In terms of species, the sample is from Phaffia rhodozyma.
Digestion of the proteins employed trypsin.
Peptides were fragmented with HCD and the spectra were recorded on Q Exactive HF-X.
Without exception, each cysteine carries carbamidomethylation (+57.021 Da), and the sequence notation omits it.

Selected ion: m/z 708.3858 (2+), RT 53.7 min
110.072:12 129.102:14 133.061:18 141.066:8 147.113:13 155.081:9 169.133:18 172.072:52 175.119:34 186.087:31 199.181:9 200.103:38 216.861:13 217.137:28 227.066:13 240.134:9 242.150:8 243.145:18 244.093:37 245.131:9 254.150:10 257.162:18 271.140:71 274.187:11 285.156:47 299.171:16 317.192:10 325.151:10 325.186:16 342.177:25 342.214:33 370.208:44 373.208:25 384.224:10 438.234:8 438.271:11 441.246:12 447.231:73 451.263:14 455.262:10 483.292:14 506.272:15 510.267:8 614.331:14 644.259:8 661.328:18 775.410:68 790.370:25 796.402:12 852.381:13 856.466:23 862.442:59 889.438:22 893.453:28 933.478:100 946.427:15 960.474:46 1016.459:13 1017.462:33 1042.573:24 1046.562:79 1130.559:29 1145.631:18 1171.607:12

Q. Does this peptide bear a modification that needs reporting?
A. No, there is none to report.

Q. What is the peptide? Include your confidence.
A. AGAAVIASPTAPYAR
Probability correct: 0.99

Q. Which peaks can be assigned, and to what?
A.
ion	m/z
y1	175.119
b3	200.103
internal AAV	242.150
a4	243.145
b4	271.140
internal GAAV	299.171
a5	342.214
b5	370.208
b6	483.292
y4	506.272
y6-NH3	661.328
y7	775.410
y8	862.442
y9	933.478
y10	1046.562
y11	1145.631
Probable second peptide in the scan: ANVGIAVEGATDAAR, charge 2, m/z 707.87; its peaks: b2 186.087, b3 285.156, y3 317.192, b4 342.177, b5 455.262, y8 790.370, y9 889.438, y10 960.474